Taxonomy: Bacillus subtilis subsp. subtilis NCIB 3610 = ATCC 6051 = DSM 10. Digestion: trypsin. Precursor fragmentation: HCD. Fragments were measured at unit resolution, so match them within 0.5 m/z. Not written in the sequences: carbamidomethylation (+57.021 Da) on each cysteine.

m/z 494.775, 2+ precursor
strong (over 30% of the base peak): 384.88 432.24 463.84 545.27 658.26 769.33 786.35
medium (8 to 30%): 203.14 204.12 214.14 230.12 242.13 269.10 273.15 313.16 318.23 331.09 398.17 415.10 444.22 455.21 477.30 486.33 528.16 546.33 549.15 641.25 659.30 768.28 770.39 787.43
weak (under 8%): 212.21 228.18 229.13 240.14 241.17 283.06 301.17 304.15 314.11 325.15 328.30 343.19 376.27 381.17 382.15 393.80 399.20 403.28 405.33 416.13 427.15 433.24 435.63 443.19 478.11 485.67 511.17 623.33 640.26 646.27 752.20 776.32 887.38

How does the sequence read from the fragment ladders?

The precursor's neutral mass is 987.535 Da, given m/z 494.775 and charge 2+.

Take water plus a proton (19.018) as the start and read the y series from the C-terminus:
y2 204.12: +185.10 = a gap that could be A + N, or G + K/Q
y3 318.23: +114.11 = N
y4 432.24: +114.01 = N
y5 545.27: +113.03 = L/I
y6 658.26: +112.99 = L/I
y7 786.35: +128.09 = K/Q
y8 887.38: +101.03 = T
From the final y ion to the full peptide (MH+): 101.16 = T

From a start of one proton (1.007), the b ions read from the N-terminal end:
b2 203.14: +202.13 = a gap that could be A + M, or D + S, or T + T
b3 331.09: +127.95 = K/Q
b4 444.22: +113.13 = L/I

What the steps support is TT(K/Q)LLNN<gap 185.10>; they leave the rest open. Any L could be I.

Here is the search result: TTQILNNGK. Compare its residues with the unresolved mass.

- GK: calculated 185.116, observed 185.10
Its calculated mass is 987.535 Da, and the precursor gives 987.535.

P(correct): 99%
Marked peaks: 203.14 b_2, 204.12 y_2, 273.15 y_5++, 301.17 y_3-NH3, 313.16 b_3-H2O, 318.23 y_3, 331.09 b_3, 393.80 y_7++, 427.15 b_4-NH3, 432.24 y_4, 433.24 y_4 isotope, 444.22 b_4, 545.27 y_5, 546.33 y_5 isotope, 658.26 y_6, 659.30 y_6 isotope, 768.28 b_7-NH3, 786.35 y_7, 787.43 y_7 isotope, 887.38 y_8